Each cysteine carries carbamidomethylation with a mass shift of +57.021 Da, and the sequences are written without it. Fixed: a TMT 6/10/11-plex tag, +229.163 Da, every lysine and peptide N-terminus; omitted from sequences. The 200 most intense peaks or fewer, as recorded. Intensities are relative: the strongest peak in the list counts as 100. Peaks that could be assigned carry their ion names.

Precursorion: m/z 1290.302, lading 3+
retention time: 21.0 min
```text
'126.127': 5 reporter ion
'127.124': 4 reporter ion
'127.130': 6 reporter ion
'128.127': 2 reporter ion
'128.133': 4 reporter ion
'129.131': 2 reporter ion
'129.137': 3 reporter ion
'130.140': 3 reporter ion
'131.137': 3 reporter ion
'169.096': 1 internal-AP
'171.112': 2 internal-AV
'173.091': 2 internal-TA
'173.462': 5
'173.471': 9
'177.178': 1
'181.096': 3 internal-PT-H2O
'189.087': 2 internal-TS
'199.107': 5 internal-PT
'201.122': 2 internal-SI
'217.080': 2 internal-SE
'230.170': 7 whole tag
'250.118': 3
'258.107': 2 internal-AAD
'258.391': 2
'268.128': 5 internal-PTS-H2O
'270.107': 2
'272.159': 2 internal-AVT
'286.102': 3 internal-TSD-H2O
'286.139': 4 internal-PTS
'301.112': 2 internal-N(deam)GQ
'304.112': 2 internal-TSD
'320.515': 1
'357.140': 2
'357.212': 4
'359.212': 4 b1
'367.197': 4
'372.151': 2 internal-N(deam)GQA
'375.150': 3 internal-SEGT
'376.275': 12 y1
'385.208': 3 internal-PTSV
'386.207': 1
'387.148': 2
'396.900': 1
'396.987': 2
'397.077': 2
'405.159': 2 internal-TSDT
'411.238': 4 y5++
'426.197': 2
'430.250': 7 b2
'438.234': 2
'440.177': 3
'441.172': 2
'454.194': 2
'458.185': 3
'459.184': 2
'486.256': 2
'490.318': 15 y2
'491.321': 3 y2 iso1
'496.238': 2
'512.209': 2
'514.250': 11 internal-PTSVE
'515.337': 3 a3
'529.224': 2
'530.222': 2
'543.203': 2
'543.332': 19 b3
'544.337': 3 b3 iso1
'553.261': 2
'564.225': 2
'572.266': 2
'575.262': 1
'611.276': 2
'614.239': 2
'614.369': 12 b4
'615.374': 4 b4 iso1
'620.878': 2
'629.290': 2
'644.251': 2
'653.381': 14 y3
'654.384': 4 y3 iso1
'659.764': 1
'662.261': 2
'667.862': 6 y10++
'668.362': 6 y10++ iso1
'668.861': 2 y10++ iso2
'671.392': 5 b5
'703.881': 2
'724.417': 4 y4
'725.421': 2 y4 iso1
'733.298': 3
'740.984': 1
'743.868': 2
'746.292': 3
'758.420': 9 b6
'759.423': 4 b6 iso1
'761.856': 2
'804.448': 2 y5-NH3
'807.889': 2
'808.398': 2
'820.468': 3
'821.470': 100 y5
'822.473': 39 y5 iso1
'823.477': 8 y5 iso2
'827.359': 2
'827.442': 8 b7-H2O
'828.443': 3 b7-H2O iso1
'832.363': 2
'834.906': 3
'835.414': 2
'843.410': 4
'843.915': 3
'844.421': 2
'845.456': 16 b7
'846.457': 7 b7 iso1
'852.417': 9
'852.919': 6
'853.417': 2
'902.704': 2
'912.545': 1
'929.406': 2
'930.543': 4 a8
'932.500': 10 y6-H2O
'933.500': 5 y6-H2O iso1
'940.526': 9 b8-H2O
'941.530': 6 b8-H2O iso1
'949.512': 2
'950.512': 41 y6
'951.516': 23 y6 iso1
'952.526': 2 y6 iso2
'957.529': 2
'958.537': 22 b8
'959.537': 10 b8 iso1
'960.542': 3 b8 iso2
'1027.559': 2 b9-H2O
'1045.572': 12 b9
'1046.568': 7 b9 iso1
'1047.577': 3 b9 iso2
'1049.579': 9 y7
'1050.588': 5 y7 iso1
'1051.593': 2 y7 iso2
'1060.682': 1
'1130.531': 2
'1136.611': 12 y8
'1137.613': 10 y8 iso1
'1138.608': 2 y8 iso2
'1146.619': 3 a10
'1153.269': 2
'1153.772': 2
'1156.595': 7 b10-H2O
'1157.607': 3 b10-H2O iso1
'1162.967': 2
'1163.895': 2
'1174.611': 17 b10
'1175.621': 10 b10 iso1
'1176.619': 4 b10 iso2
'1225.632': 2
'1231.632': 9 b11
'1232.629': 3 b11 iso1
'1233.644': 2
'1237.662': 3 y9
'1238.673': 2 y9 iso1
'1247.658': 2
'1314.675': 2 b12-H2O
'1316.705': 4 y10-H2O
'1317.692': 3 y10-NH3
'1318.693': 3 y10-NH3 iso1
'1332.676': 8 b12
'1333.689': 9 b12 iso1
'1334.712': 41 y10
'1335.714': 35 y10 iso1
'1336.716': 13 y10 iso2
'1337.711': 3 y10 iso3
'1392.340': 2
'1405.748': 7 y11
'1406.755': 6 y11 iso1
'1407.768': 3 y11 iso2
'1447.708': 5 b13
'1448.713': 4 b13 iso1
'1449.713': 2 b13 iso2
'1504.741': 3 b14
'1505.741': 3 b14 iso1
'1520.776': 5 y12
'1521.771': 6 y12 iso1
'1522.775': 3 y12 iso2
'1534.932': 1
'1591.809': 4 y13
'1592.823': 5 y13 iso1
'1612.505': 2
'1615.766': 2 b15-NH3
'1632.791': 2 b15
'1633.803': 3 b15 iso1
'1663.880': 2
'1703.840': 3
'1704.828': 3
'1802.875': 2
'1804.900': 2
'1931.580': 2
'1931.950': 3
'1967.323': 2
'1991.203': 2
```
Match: EAIAGSSISEGTN(deam)GQAVTSDTAADAPTSVEPAYNK, very strong
PTMs: deamidation on N13
Chemical formula: C157[13C]8H264N40[15N]2O64
Share of listed intensity explained: 82%
Cleavages seen: 28 of 34
Taxon: Chaetomium thermophilum

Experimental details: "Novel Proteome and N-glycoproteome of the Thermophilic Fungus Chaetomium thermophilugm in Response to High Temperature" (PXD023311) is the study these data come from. The sample derives from Thermochaetoides thermophila. The proteins underwent trypsin digestion. Acquisition details: instrument Q Exactive Plus, fragmentation HCD.